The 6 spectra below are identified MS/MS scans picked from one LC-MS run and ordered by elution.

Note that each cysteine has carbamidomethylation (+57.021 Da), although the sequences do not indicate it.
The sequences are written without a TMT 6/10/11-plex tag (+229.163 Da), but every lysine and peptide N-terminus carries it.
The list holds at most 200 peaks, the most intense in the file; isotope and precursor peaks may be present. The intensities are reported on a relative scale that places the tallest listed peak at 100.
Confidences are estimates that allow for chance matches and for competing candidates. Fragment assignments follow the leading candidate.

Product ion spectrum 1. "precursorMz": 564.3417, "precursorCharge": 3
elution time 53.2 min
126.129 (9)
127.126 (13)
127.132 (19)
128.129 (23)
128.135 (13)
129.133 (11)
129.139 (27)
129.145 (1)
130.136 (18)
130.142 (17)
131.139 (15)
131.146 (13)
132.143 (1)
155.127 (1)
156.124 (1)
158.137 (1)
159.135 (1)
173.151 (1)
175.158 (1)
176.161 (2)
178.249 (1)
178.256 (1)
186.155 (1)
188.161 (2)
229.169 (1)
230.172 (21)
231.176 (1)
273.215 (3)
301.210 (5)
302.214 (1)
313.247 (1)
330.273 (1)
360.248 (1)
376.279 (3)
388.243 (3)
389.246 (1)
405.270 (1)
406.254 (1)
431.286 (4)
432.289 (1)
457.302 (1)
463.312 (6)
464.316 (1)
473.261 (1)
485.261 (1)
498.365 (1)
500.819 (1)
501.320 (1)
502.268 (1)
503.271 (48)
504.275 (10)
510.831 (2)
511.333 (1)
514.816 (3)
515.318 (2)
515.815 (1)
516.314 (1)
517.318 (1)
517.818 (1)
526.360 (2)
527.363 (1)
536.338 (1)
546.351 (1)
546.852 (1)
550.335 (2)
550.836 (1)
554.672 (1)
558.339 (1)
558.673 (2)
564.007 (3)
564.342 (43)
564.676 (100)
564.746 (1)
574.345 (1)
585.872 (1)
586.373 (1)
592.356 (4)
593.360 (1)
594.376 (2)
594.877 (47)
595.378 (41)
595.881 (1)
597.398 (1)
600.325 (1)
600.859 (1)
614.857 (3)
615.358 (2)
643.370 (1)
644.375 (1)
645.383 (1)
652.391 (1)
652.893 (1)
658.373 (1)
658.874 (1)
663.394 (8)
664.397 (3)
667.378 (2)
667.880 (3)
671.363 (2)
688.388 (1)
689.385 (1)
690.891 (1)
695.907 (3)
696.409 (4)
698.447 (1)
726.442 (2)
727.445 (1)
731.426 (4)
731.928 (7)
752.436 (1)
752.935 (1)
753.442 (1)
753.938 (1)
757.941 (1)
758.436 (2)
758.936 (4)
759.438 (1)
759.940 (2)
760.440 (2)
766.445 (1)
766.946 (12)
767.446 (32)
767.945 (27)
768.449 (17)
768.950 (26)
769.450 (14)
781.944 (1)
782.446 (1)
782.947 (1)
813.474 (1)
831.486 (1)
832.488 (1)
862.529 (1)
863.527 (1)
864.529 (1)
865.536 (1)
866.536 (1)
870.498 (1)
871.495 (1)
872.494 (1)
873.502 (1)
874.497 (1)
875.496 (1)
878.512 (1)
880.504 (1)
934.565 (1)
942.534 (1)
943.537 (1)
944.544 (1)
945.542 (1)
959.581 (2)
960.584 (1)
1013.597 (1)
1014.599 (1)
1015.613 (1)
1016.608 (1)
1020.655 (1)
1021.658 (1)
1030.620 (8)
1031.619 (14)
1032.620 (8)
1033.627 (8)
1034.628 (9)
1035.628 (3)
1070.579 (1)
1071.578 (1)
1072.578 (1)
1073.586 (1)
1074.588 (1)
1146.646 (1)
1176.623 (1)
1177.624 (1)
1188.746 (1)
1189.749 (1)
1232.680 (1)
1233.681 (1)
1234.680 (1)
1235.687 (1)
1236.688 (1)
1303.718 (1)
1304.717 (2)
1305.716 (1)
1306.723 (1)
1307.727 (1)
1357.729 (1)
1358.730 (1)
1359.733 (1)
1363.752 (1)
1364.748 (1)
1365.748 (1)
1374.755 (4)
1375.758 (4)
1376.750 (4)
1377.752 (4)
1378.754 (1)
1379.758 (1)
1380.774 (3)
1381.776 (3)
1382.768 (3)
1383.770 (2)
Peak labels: 376.279 = y(1) +K, 463.312 = y(2) +S, 592.356 = y(3) +E, 663.394 = y(4) +A, 1020.655 = y(5) +K, 510.831 = y(5)^2, 546.351 = y(6)^2 +A, 1188.746 = y(7) +P, 594.877 = y(7)^2, 652.391 = y(8)^2 +D, 695.907 = y(9)^2 +S, 301.210 = b(1) +A, 388.243 = b(2) +S, 503.271 = b(3) +D, 600.325 = b(4) +P, 671.363 = b(5) +A, 514.816 = b(6)^2 +K, 550.335 = b(7)^2 +A, 614.857 = b(8)^2 +E, 658.373 = b(9)^2 +S, 574.345 = y(3)-H2O, 645.383 = y(4)-H2O, 585.872 = y(7)-H2O^2, 485.261 = b(3)-H2O, 273.215 = a(1), 360.248 = a(2), 643.370 = a(5), 558.339 = precursor-H2O^3, 564.342 = precursor^3, 526.360 = PAK internal, 597.398 = PAKA internal, 726.442 = PAKAE internal, 813.474 = PAKAES internal, 230.172 = whole tag, 126.129 = tag reporter, 127.126 = tag reporter, 127.132 = tag reporter, 128.129 = tag reporter, 128.135 = tag reporter, 129.133 = tag reporter, 129.139 = tag reporter, 129.145 = tag reporter, 130.136 = tag reporter, 130.142 = tag reporter, 131.139 = tag reporter, 131.146 = tag reporter, 132.143 = tag reporter iso1, 231.176 = whole tag iso1, 302.214 = b(1) iso1, 389.246 = b(2) iso1, 464.316 = y(2) iso1, 504.275 = b(3) iso1, 511.333 = y(5)^2 iso1, 515.318 = b(6)^2 iso1, 515.815 = b(6)^2 iso2, 527.363 = PAK internal iso1, 546.852 = y(6)^2 iso1, 550.836 = b(7)^2 iso1, 586.373 = y(7)-H2O^2 iso1, 593.360 = y(3) iso1, 595.378 = y(7)^2 iso1, 595.881 = y(7)^2 iso2, 615.358 = b(8)^2 iso1, 644.375 = a(5) iso1, 652.893 = y(8)^2 iso1, 658.874 = b(9)^2 iso1, 664.397 = y(4) iso1, 696.409 = y(9)^2 iso1, 727.445 = PAKAE internal iso1, 1021.658 = y(5) iso1, 1189.749 = y(7) iso1
Interpretation: ASDPAKAESK - 99%
Modifications: only the fixed ones; Taxon: Desulfitobacterium hafniense; Measured neutral mass: 1690.003 Da

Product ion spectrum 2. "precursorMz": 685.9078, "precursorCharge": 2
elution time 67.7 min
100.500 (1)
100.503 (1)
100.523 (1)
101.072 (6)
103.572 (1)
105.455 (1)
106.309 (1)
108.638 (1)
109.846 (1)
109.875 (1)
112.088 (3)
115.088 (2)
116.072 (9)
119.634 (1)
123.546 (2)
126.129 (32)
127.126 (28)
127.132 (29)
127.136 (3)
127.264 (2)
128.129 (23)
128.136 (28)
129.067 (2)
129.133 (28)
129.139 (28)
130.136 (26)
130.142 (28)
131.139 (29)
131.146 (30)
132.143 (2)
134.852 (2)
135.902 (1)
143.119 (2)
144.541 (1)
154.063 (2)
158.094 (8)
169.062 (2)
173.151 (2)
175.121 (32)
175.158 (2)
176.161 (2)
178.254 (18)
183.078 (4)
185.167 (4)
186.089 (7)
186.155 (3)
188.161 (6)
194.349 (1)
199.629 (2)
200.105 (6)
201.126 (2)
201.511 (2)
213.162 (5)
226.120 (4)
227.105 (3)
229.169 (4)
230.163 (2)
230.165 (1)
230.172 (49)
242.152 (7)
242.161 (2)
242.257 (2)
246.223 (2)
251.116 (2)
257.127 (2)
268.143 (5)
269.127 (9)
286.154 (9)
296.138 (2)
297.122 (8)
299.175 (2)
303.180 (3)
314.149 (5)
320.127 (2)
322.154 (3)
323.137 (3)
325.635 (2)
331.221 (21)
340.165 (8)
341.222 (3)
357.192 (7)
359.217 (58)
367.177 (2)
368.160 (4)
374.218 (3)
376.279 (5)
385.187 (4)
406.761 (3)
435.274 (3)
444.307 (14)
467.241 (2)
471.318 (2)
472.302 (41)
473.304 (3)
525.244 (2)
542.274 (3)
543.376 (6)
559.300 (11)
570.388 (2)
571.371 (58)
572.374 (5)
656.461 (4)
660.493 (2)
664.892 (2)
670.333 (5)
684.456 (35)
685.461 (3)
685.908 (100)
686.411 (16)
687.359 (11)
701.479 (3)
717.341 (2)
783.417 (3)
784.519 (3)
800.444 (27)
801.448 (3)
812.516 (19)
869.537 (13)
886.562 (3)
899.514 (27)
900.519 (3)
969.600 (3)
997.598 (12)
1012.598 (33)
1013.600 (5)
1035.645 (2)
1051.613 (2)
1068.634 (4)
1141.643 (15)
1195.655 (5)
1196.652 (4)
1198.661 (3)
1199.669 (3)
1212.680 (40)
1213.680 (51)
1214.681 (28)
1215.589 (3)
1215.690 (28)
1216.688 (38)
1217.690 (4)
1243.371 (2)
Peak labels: 175.121 = y(1) +R, 303.180 = y(2) +Q, 374.218 = y(3) +A, 559.300 = y(5) +GQ, 800.444 = y(7) +LQ, 899.514 = y(8) +V, 1012.598 = y(9) +I, 359.217 = b(1) +E, 472.302 = b(2) +I, 571.371 = b(3) +V, 812.516 = b(5) +LQ, 869.537 = b(6) +G, 997.598 = b(7) +Q, 1068.634 = b(8) +A, 158.094 = y(1)-NH3, 286.154 = y(2)-NH3, 357.192 = y(3)-NH3, 542.274 = y(5)-NH3, 670.333 = y(6)-NH3, 783.417 = y(7)-NH3, 1051.613 = b(8)-NH3, 331.221 = a(1), 444.307 = a(2), 543.376 = a(3), 784.519 = a(5), 969.600 = a(7), 685.908 = precursor^2, 185.167 = IV-CO internal, 186.089 = QG internal, 200.105 = QA internal, 213.162 = IV internal, 242.152 = LQ internal, 257.127 = GQA internal, 299.175 = LQG internal, 314.149 = QGQ internal, 341.222 = VLQ internal, 385.187 = QGQA internal, 101.072 = Imm-Q, 112.088 = Imm-R-NH3, 230.172 = whole tag, 126.129 = tag reporter, 127.126 = tag reporter, 127.132 = tag reporter, 127.136 = tag reporter, 128.129 = tag reporter, 128.136 = tag reporter, 129.133 = tag reporter, 129.139 = tag reporter, 130.136 = tag reporter, 130.142 = tag reporter, 131.139 = tag reporter, 131.146 = tag reporter, 132.143 = tag reporter iso1, 473.304 = b(2) iso1, 572.374 = b(3) iso1, 686.411 = precursor^2 iso1, 801.448 = y(7) iso1, 900.519 = y(8) iso1, 1013.600 = y(9) iso1
Interpretation: EIVLQGQAQR - 99%
Modifications: only the fixed ones; Taxon: Desulfitobacterium hafniense; Measured neutral mass: 1369.801 Da

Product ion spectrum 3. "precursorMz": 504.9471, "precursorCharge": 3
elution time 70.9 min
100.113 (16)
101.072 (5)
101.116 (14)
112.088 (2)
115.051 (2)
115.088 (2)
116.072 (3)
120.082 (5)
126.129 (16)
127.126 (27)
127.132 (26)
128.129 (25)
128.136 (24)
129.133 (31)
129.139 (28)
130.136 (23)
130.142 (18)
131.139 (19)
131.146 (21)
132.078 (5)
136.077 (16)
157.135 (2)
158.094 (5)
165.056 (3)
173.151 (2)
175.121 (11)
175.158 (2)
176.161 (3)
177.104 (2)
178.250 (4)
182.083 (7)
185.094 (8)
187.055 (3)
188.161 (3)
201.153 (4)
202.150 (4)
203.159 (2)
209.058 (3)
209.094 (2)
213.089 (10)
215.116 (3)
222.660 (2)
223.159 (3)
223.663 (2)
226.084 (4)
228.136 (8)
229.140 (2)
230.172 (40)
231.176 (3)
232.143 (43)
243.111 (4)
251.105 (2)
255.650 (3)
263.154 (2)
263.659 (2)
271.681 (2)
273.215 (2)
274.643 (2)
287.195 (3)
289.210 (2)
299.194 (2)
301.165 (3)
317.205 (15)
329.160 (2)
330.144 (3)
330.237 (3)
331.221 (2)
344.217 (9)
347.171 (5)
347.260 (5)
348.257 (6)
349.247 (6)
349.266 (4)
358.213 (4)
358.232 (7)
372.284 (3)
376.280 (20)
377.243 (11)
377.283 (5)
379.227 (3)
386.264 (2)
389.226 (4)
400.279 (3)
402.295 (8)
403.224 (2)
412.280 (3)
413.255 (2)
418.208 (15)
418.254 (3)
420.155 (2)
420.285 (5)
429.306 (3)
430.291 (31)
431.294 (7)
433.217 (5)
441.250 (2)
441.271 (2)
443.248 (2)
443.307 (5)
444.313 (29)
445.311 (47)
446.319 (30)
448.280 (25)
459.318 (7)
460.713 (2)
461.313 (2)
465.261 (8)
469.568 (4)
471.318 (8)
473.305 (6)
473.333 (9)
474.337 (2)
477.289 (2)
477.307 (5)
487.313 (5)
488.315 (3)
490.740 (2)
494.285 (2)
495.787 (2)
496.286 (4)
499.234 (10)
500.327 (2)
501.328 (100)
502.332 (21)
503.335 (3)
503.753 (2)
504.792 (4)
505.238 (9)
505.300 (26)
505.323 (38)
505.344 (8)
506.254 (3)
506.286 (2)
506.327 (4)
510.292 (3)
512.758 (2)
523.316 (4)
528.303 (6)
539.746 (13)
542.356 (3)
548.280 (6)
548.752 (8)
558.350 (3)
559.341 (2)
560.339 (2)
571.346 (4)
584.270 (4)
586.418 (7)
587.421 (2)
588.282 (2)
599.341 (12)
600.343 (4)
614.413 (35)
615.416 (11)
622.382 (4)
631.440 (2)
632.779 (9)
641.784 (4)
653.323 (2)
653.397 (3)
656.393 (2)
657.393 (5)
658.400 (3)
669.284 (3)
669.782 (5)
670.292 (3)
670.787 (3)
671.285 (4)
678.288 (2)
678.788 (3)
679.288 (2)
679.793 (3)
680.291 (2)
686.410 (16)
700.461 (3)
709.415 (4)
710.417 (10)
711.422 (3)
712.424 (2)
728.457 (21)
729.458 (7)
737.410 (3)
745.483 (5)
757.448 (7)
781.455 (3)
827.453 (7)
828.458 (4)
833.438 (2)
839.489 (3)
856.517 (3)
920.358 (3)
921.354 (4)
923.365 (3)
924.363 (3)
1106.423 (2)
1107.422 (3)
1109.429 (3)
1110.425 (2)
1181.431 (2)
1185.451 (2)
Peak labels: 376.280 = y(1) +K, 523.316 = y(2) +M[+15.9949], 344.217 = b(1) +N, 441.271 = b(2) +P, 528.303 = b(3) +S, 599.341 = b(4) +A, 827.453 = b(6) +LD, 459.318 = y(2)-CH4SO, 622.382 = y(3)-CH4SO, 737.410 = y(4)-CH4SO, 510.292 = b(3)-H2O, 571.346 = a(4), 136.077 = Imm-Y, 230.172 = whole tag, 126.129 = tag reporter, 127.126 = tag reporter, 127.132 = tag reporter, 128.129 = tag reporter, 128.136 = tag reporter, 129.133 = tag reporter, 129.139 = tag reporter, 130.136 = tag reporter, 130.142 = tag reporter, 131.139 = tag reporter, 131.146 = tag reporter, 231.176 = whole tag iso1, 377.283 = y(1) iso1, 600.343 = b(4) iso1, 828.458 = b(6) iso1
Interpretation: NPSALDYM[+15.9949]K - 90%
Modifications: oxidation on M8; Taxon: Desulfitobacterium hafniense; Measured neutral mass: 1511.819 Da

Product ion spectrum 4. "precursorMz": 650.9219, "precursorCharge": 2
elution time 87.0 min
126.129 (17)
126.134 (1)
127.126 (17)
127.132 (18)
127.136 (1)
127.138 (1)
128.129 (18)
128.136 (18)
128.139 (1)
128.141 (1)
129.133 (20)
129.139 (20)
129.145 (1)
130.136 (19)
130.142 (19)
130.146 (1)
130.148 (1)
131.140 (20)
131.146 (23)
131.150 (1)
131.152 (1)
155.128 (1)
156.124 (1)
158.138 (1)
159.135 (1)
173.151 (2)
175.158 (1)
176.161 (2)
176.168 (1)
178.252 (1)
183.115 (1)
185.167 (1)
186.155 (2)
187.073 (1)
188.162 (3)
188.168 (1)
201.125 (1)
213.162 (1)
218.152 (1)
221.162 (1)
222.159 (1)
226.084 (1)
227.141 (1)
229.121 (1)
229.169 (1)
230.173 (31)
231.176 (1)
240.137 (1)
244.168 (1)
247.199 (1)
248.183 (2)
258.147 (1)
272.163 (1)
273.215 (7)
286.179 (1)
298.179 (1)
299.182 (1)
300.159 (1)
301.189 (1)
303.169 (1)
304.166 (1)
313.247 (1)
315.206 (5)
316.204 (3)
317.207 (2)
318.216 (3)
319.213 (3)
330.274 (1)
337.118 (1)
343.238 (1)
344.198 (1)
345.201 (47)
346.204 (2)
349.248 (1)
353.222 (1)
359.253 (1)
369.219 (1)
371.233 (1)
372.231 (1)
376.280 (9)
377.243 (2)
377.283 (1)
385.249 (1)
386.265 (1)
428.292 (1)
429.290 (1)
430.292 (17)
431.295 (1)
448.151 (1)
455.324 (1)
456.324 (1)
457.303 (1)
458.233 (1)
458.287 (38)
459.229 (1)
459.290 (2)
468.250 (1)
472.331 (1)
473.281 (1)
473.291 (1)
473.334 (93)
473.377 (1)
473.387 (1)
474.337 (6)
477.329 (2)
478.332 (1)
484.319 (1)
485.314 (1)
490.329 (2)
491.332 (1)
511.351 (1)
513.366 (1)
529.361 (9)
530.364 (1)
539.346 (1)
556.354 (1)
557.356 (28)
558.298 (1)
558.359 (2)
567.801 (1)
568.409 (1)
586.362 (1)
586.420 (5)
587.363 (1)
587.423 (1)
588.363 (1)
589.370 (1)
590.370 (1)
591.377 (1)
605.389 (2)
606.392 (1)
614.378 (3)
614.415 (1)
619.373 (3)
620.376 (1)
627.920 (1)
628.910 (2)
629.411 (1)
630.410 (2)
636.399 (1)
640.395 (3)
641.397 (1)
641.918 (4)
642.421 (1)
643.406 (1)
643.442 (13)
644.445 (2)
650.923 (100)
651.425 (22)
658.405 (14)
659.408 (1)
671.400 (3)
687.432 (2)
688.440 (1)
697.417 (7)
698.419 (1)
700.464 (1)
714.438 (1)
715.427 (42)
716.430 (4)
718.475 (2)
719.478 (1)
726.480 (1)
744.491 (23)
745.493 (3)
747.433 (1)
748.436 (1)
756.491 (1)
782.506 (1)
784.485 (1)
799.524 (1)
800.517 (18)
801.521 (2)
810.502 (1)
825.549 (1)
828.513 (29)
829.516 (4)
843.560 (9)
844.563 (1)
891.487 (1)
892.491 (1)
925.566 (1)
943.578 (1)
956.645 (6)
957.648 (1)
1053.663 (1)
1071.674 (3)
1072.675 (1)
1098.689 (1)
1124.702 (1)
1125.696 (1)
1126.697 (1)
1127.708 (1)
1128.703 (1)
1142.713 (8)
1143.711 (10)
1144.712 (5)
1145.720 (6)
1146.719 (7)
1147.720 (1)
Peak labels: 376.280 = y(1) +K, 473.334 = y(2) +P, 586.420 = y(3) +L, 643.442 = y(4) +G, 744.491 = y(5) +T, 843.560 = y(6) +V, 956.645 = y(7) +L, 345.201 = b(1) +D, 458.287 = b(2) +L, 557.356 = b(3) +V, 658.405 = b(4) +T, 715.427 = b(5) +G, 828.513 = b(6) +L, 925.566 = b(7) +P, 359.253 = y(1)-NH3, 455.324 = y(2)-H2O, 568.409 = y(3)-H2O, 726.480 = y(5)-H2O, 825.549 = y(6)-H2O, 539.346 = b(3)-H2O, 640.395 = b(4)-H2O, 697.417 = b(5)-H2O, 810.502 = b(6)-H2O, 430.292 = a(2), 529.361 = a(3), 630.410 = a(4), 687.432 = a(5), 800.517 = a(6), 641.918 = precursor-H2O^2, 650.923 = precursor^2, 183.115 = VT-H2O internal, 185.167 = LV-CO internal, 201.125 = VT internal, 213.162 = LV internal, 240.137 = VTG-H2O internal, 258.147 = VTG internal, 272.163 = TGL internal, 369.219 = TGLP internal, 371.233 = LVTG internal, 230.173 = whole tag, 126.129 = tag reporter, 126.134 = tag reporter, 127.126 = tag reporter, 127.132 = tag reporter, 127.136 = tag reporter, 127.138 = tag reporter, 128.129 = tag reporter, 128.136 = tag reporter, 128.139 = tag reporter, 128.141 = tag reporter, 129.133 = tag reporter, 129.139 = tag reporter, 129.145 = tag reporter, 130.136 = tag reporter, 130.142 = tag reporter, 130.146 = tag reporter, 130.148 = tag reporter, 131.140 = tag reporter, 131.146 = tag reporter, 131.150 = tag reporter, 131.152 = tag reporter, 231.176 = whole tag iso1, 346.204 = b(1) iso1, 377.283 = y(1) iso1, 431.295 = a(2) iso1, 456.324 = y(2)-H2O iso1, 459.290 = b(2) iso1, 474.337 = y(2) iso1, 530.364 = a(3) iso1, 558.359 = b(3) iso1, 587.423 = y(3) iso1, 641.397 = b(4)-H2O iso1, 642.421 = precursor-H2O^2 iso1, 644.445 = y(4) iso1, 651.425 = precursor^2 iso1, 659.408 = b(4) iso1, 688.440 = a(5) iso1, 698.419 = b(5)-H2O iso1, 716.430 = b(5) iso1, 745.493 = y(5) iso1, 801.521 = a(6) iso1, 829.516 = b(6) iso1, 844.563 = y(6) iso1, 957.648 = y(7) iso1
Interpretation: DLVTGLPK - 99%
Modifications: only the fixed ones; Taxon: Desulfitobacterium hafniense; Measured neutral mass: 1299.829 Da

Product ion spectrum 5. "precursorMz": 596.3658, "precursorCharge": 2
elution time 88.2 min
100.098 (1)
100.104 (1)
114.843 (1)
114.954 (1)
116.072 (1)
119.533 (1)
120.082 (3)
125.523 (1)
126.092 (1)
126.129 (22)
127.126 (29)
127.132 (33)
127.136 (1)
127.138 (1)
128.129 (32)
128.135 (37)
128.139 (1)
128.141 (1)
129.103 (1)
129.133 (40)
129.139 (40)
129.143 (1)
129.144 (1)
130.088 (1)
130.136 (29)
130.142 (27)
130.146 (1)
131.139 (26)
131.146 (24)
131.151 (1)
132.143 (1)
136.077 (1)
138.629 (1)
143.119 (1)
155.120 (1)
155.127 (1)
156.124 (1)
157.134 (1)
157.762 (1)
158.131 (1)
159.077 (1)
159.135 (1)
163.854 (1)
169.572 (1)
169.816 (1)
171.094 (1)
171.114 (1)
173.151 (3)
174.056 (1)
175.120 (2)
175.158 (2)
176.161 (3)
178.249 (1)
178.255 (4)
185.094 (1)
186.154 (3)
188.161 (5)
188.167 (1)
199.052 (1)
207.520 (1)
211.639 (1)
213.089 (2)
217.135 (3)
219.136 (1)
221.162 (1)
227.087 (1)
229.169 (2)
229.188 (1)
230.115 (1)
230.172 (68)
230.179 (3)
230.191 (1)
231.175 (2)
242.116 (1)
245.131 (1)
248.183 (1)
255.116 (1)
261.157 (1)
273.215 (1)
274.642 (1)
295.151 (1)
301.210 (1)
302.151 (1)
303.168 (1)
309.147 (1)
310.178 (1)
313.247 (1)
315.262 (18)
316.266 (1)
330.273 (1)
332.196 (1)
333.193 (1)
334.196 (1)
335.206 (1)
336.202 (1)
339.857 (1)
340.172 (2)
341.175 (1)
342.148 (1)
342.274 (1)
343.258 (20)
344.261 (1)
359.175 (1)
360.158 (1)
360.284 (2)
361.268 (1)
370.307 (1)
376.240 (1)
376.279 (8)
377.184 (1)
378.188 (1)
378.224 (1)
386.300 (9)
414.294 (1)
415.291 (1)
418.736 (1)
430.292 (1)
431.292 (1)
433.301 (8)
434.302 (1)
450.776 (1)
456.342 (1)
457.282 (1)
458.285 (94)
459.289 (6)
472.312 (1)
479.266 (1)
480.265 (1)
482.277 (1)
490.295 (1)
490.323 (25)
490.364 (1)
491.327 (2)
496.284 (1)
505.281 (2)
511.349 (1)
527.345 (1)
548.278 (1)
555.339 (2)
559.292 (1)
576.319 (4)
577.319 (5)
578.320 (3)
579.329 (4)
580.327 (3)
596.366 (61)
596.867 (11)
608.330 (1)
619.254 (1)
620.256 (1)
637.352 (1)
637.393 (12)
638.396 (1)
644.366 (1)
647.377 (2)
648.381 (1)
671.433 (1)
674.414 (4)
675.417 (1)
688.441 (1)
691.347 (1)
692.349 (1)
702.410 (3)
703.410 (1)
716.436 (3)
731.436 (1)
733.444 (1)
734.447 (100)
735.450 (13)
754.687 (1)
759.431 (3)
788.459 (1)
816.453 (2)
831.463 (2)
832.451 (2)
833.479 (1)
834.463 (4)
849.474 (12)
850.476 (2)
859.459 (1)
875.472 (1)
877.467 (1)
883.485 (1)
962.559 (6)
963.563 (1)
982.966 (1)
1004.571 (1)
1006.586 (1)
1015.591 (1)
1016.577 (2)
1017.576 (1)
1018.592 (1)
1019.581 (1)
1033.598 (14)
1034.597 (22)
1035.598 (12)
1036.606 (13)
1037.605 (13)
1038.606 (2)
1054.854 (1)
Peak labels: 376.279 = y(1) +K, 433.301 = y(2) +G, 490.323 = y(3) +G, 637.393 = y(4) +F, 734.447 = y(5) +P, 849.474 = y(6) +D, 343.258 = b(1) +L, 458.285 = b(2) +D, 555.339 = b(3) +P, 702.410 = b(4) +F, 759.431 = b(5) +G, 816.453 = b(6) +G, 415.291 = y(2)-H2O, 472.312 = y(3)-H2O, 831.463 = y(6)-H2O, 832.451 = y(6)-NH3, 315.262 = a(1), 430.292 = a(2), 527.345 = a(3), 674.414 = a(4), 731.436 = a(5), 788.459 = a(6), 596.366 = precursor^2, 185.094 = DP-CO internal, 213.089 = DP internal, 217.135 = PF-CO internal, 245.131 = PF internal, 302.151 = PFG internal, 359.175 = PFGG internal, 360.158 = DPF internal, 120.082 = Imm-F, 230.172 = whole tag, 126.129 = tag reporter, 127.126 = tag reporter, 127.132 = tag reporter, 127.136 = tag reporter, 127.138 = tag reporter, 128.129 = tag reporter, 128.135 = tag reporter, 128.139 = tag reporter, 128.141 = tag reporter, 129.133 = tag reporter, 129.139 = tag reporter, 129.143 = tag reporter, 129.144 = tag reporter, 130.136 = tag reporter, 130.142 = tag reporter, 130.146 = tag reporter, 131.139 = tag reporter, 131.146 = tag reporter, 131.151 = tag reporter, 132.143 = tag reporter iso1, 231.175 = whole tag iso1, 316.266 = a(1) iso1, 344.261 = b(1) iso1, 434.302 = y(2) iso1, 459.289 = b(2) iso1, 491.327 = y(3) iso1, 596.867 = precursor^2 iso1, 638.396 = y(4) iso1, 675.417 = a(4) iso1, 703.410 = b(4) iso1, 735.450 = y(5) iso1, 850.476 = y(6) iso1
Interpretation: LDPFGGK - 99%
Modifications: only the fixed ones; Taxon: Desulfitobacterium hafniense; Measured neutral mass: 1190.717 Da

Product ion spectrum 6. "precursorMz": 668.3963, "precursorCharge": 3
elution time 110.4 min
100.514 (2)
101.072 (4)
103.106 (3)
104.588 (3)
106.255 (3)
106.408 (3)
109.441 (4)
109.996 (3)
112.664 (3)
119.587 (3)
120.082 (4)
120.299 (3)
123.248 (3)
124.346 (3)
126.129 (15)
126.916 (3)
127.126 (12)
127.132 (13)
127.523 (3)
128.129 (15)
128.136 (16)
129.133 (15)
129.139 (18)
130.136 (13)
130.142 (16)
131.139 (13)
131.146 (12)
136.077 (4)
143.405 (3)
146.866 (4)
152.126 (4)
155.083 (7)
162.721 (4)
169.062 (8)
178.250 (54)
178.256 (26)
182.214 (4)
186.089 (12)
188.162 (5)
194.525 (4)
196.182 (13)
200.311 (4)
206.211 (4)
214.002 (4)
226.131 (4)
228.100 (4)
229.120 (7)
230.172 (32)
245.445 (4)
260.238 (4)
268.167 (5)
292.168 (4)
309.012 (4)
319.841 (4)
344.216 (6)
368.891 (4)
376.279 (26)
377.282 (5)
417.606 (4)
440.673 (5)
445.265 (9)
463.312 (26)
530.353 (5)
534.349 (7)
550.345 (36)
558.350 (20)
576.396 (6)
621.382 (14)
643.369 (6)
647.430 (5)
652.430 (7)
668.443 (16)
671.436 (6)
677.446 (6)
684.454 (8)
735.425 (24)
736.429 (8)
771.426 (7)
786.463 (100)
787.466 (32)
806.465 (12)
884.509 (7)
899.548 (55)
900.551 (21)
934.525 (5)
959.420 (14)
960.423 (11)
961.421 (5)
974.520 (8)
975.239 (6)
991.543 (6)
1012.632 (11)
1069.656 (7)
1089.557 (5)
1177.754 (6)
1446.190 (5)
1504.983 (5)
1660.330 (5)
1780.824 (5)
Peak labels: 376.279 = y(1) +K, 463.312 = y(2) +S, 550.345 = y(3) +S, 621.382 = y(4) +A, 735.425 = y(5) +N, 806.465 = y(6) +A, 934.525 = y(7) +Q, 991.543 = y(8) +G, 344.216 = b(1) +N, 445.265 = b(2) +T, 558.350 = b(3) +L, 671.436 = b(4) +L, 786.463 = b(5) +D, 899.548 = b(6) +L, 1012.632 = b(7) +I, 1069.656 = b(8) +G, 974.520 = y(8)-NH3, 530.353 = a(3), 186.089 = GQ internal, 229.120 = LD internal, 101.072 = Imm-Q, 230.172 = whole tag, 126.129 = tag reporter, 127.126 = tag reporter, 127.132 = tag reporter, 128.129 = tag reporter, 128.136 = tag reporter, 129.133 = tag reporter, 129.139 = tag reporter, 130.136 = tag reporter, 130.142 = tag reporter, 131.139 = tag reporter, 131.146 = tag reporter, 377.282 = y(1) iso1, 736.429 = y(5) iso1, 787.466 = b(5) iso1, 900.551 = b(6) iso1
Interpretation: NTLLDLIGQANASSK - 99%
Modifications: only the fixed ones; Taxon: Desulfitobacterium hafniense; Measured neutral mass: 2002.167 Da

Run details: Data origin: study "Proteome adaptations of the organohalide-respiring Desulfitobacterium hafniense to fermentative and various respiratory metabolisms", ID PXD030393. Sample species: Desulfitobacterium hafniense DCB-2. Recorded for this sample: strain: DCB-2; material: cells; extract: OFF-Gel peptide fraction; fraction: 06. enzyme=trypsin. Setup: Orbitrap Fusion Lumos, HCD.